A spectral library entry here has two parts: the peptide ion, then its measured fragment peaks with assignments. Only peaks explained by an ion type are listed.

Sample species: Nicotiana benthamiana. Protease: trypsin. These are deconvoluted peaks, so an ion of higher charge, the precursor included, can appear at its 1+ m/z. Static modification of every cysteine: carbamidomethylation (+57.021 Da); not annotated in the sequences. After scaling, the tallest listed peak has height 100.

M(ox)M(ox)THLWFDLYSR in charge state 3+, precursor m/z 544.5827
mz 653.326 | intensity 100 | annotation y5
mz 159.092 | intensity 93 | annotation immonium W
mz 800.394 | intensity 86 | annotation y6
mz 538.298 | intensity 72 | annotation y4
mz 120.081 | intensity 72 | annotation immonium F
mz 425.214 | intensity 68 | annotation y3
mz 646.269 | intensity 31 | annotation b5
mz 986.473 | intensity 30 | annotation y7
mz 533.185 | intensity 24 | annotation b4
mz 262.151 | intensity 23 | annotation y2
mz 175.119 | intensity 20 | annotation y1
mz 136.076 | intensity 19 | annotation immonium Y
mz 582.270 | intensity 14 | annotation b5-CH4SO
mz 832.348 | intensity 11 | annotation b6
mz 263.102 | intensity 10 | annotation internal-FD
mz 201.123 | intensity 9 | annotation internal-DL-CO
mz 618.273 | intensity 9 | annotation a5
mz 469.186 | intensity 9 | annotation b4-CH4SO
mz 1099.557 | intensity 8 | annotation y8
mz 768.350 | intensity 8 | annotation b6-CH4SO
mz 239.114 | intensity 8 | annotation internal-TH
mz 110.072 | intensity 7 | annotation immonium H
mz 245.125 | intensity 7 | annotation y2-NH3
mz 295.078 | intensity 7 | annotation b2
mz 300.170 | intensity 5 | annotation internal-LW
mz 505.189 | intensity 5 | annotation a4
mz 408.188 | intensity 5 | annotation y3-NH3
mz 352.198 | intensity 5 | annotation internal-THL
mz 782.384 | intensity 5 | annotation y6-H2O
mz 158.092 | intensity 4 | annotation y1-NH3
mz 515.174 | intensity 4 | annotation b4-H2O
mz 229.118 | intensity 4 | annotation internal-DL
mz 272.175 | intensity 4 | annotation internal-LW-CO
mz 1030.444 | intensity 3 | annotation b8-CH4SO
mz 635.315 | intensity 3 | annotation y5-H2O
mz 251.150 | intensity 3 | annotation internal-HL
mz 249.159 | intensity 3 | annotation internal-LY-CO
mz 235.107 | intensity 3 | annotation internal-FD-CO
mz 277.155 | intensity 3 | annotation internal-LY
mz 1094.444 | intensity 3 | annotation b8
mz 449.182 | intensity 3 | annotation internal-WFD
Certainty: confident

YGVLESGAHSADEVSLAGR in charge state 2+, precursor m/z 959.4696
mz 1917.931 | intensity 100 | annotation precursor
mz 1356.651 | intensity 24 | annotation y14
mz 1141.560 | intensity 22 | annotation y11
mz 1004.501 | intensity 19 | annotation y10
mz 1485.693 | intensity 14 | annotation y15
mz 1269.619 | intensity 13 | annotation y13
mz 1598.778 | intensity 12 | annotation y16
mz 320.161 | intensity 12 | annotation b3
mz 731.405 | intensity 10 | annotation y7
mz 914.437 | intensity 8 | annotation b9
mz 917.469 | intensity 7 | annotation y9
mz 503.294 | intensity 6 | annotation y5
mz 1212.597 | intensity 6 | annotation y12
mz 1187.533 | intensity 5 | annotation b12
mz 303.177 | intensity 5 | annotation y3
mz 221.092 | intensity 5 | annotation b2
mz 846.432 | intensity 4 | annotation y8
mz 1467.684 | intensity 4 | annotation y15-H2O
mz 232.140 | intensity 3 | annotation y2
mz 602.362 | intensity 3 | annotation y6
mz 1001.469 | intensity 3 | annotation b10
mz 886.443 | intensity 3 | annotation a9
mz 175.119 | intensity 3 | annotation y1
mz 1754.868 | intensity 3 | annotation y18
mz 136.076 | intensity 3 | annotation immonium Y
mz 1415.646 | intensity 2 | annotation b14
mz 1697.847 | intensity 2 | annotation y17
mz 777.379 | intensity 2 | annotation b8
mz 243.134 | intensity 2 | annotation internal-LE
mz 1316.571 | intensity 2 | annotation b13
mz 562.288 | intensity 2 | annotation b5
mz 405.250 | intensity 2 | annotation a4
mz 416.262 | intensity 2 | annotation y4
mz 1338.639 | intensity 2 | annotation y14-H2O
mz 433.244 | intensity 2 | annotation b4
mz 534.293 | intensity 2 | annotation a5
mz 1072.508 | intensity 1 | annotation b11
mz 399.223 | intensity 1 | annotation internal-GVLE
mz 215.139 | intensity 1 | annotation internal-LE-CO
mz 110.072 | intensity 1 | annotation immonium H
mz 1169.526 | intensity 1 | annotation b12-H2O
mz 759.369 | intensity 1 | annotation b8-H2O
mz 1123.546 | intensity 1 | annotation y11-H2O
mz 1686.798 | intensity 1 | annotation b17
Certainty: confident

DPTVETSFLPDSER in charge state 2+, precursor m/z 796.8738
mz 1180.548 | intensity 100 | annotation y10
mz 296.124 | intensity 69 | annotation b3-H2O
mz 1051.505 | intensity 66 | annotation y9
mz 603.274 | intensity 62 | annotation y5
mz 314.135 | intensity 48 | annotation b3
mz 950.458 | intensity 42 | annotation y8
mz 395.193 | intensity 37 | annotation b4-H2O
mz 863.426 | intensity 30 | annotation y7
mz 391.193 | intensity 25 | annotation y3
mz 716.358 | intensity 21 | annotation y6
mz 542.246 | intensity 21 | annotation b5
mz 1279.617 | intensity 21 | annotation y11
mz 175.119 | intensity 20 | annotation y1
mz 185.092 | intensity 19 | annotation a2
mz 213.087 | intensity 16 | annotation b2
mz 120.081 | intensity 14 | annotation immonium F
mz 1380.665 | intensity 13 | annotation y12
mz 173.129 | intensity 12 | annotation internal-TV-CO
mz 413.203 | intensity 11 | annotation b4
mz 102.055 | intensity 11 | annotation immonium E
mz 1162.535 | intensity 11 | annotation y10-H2O
mz 201.124 | intensity 10 | annotation internal-TV
mz 183.113 | intensity 9 | annotation internal-TV-H2O
mz 231.098 | intensity 9 | annotation internal-ET
mz 199.108 | intensity 8 | annotation internal-PT
mz 643.294 | intensity 8 | annotation b6
mz 586.246 | intensity 6 | annotation y5-NH3
mz 195.077 | intensity 6 | annotation b2-H2O
Certainty: confident

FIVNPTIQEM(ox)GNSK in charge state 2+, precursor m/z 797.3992
mz 261.160 | intensity 100 | annotation b2
mz 233.165 | intensity 100 | annotation a2
mz 1120.531 | intensity 75 | annotation y10
mz 1056.533 | intensity 43 | annotation y10-CH4SO
mz 120.081 | intensity 39 | annotation immonium F
mz 1234.573 | intensity 30 | annotation y11
mz 809.346 | intensity 26 | annotation y7
mz 560.769 | intensity 25 | annotation y10²⁺
mz 214.119 | intensity 18 | annotation internal-VN
mz 360.228 | intensity 17 | annotation b3
mz 1023.479 | intensity 16 | annotation y9
mz 1333.642 | intensity 16 | annotation y12
mz 1170.575 | intensity 15 | annotation y11-CH4SO
mz 922.431 | intensity 15 | annotation y8
mz 681.288 | intensity 13 | annotation y6
mz 147.113 | intensity 12 | annotation y1
mz 129.102 | intensity 11 | annotation y1-H2O
mz 552.244 | intensity 9 | annotation y5
mz 792.320 | intensity 9 | annotation y7-NH3
mz 1269.648 | intensity 9 | annotation y12-CH4SO
mz 474.272 | intensity 9 | annotation b4
mz 186.124 | intensity 7 | annotation internal-VN-CO
mz 745.347 | intensity 7 | annotation y7-CH4SO
mz 212.103 | intensity 6 | annotation internal-NP
mz 171.113 | intensity 6 | annotation internal-PT-CO
mz 258.108 | intensity 6 | annotation internal-QE
mz 130.086 | intensity 6 | annotation y1-NH3
mz 1102.514 | intensity 5 | annotation y10-H2O
mz 199.108 | intensity 5 | annotation internal-PT
mz 405.209 | intensity 5 | annotation y4
mz 234.145 | intensity 5 | annotation y2
mz 215.139 | intensity 5 | annotation internal-TI
mz 858.432 | intensity 5 | annotation y8-CH4SO
Certainty: confident

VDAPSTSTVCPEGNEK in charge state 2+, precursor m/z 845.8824
mz 1405.626 | intensity 100 | annotation y13
mz 673.315 | intensity 92 | annotation y6
mz 833.346 | intensity 90 | annotation y7
mz 1120.494 | intensity 58 | annotation y10
mz 215.103 | intensity 44 | annotation b2
mz 1033.462 | intensity 43 | annotation y9
mz 932.415 | intensity 38 | annotation y8
mz 1308.573 | intensity 34 | annotation y12
mz 1221.541 | intensity 33 | annotation y11
mz 286.139 | intensity 25 | annotation b3
mz 447.220 | intensity 24 | annotation y4
mz 1476.664 | intensity 23 | annotation y14
mz 268.129 | intensity 20 | annotation b3-H2O
mz 185.092 | intensity 18 | annotation internal-PS
mz 147.113 | intensity 14 | annotation y1
mz 816.319 | intensity 14 | annotation y7-NH3
mz 129.102 | intensity 9 | annotation y1-H2O
mz 1387.616 | intensity 8 | annotation y13-H2O
mz 189.087 | intensity 8 | annotation internal-ST
mz 157.097 | intensity 7 | annotation internal-PS-CO
mz 1203.531 | intensity 7 | annotation y11-H2O
mz 656.288 | intensity 7 | annotation y6-NH3
mz 258.145 | intensity 6 | annotation a3
mz 741.342 | intensity 6 | annotation b8-H2O
mz 167.081 | intensity 6 | annotation internal-PS-H2O
mz 169.097 | intensity 6 | annotation internal-AP
mz 141.102 | intensity 6 | annotation internal-AP-CO
mz 130.086 | intensity 6 | annotation y1-NH3
mz 573.288 | intensity 6 | annotation internal-PSTSTV
Certainty: confident

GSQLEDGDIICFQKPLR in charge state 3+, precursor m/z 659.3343
mz 101.071 | intensity 100 | annotation immonium Q
mz 948.509 | intensity 70 | annotation y7
mz 1590.795 | intensity 52 | annotation y13
mz 385.256 | intensity 51 | annotation y3
mz 1061.594 | intensity 49 | annotation y8
mz 120.081 | intensity 46 | annotation immonium F
mz 1346.726 | intensity 41 | annotation y11
mz 1461.752 | intensity 38 | annotation y12
mz 175.119 | intensity 37 | annotation y1
mz 1703.879 | intensity 36 | annotation y14
mz 273.119 | intensity 30 | annotation b3
mz 255.109 | intensity 25 | annotation b3-H2O
mz 215.139 | intensity 21 | annotation internal-LE-CO
mz 788.477 | intensity 19 | annotation y6
mz 102.055 | intensity 19 | annotation immonium E
mz 1174.675 | intensity 15 | annotation y9
mz 1572.785 | intensity 15 | annotation y13-H2O
mz 145.061 | intensity 14 | annotation b2
mz 199.181 | intensity 14 | annotation internal-II-CO
mz 127.050 | intensity 13 | annotation b2-H2O
mz 243.134 | intensity 13 | annotation internal-LE
mz 641.408 | intensity 13 | annotation y5
mz 227.175 | intensity 13 | annotation internal-II
mz 513.351 | intensity 12 | annotation y4
mz 216.098 | intensity 10 | annotation internal-SQ
mz 386.203 | intensity 10 | annotation b4
mz 288.082 | intensity 9 | annotation internal-DGD
mz 198.087 | intensity 9 | annotation internal-SQ-H2O
mz 117.066 | intensity 8 | annotation a2
mz 401.166 | intensity 8 | annotation internal-DGDI
Certainty: confident